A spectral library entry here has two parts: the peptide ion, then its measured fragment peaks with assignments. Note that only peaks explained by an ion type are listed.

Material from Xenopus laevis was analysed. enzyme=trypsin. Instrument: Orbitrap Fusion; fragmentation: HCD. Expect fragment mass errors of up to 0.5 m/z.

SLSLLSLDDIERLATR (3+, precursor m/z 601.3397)
173.11/59 [a2]
175.19/6 [y1]
183.17/7 [b2-H2O]
201.04/28 [b2]
270.11/11 [b3-H2O]
288.15/9 [b3]
308.88/7 [y5++]
383.15/9 [b4-H2O]
401.22/4 [b4]
429.81/12 [y7++]
487.31/18 [y8++]
644.97/60 [y11++]
701.47/62 [y12++]
758.04/25 [y13++]
792.53/9 [y14-H2O++]
801.59/100 [y14++]
Posterior probability: 99%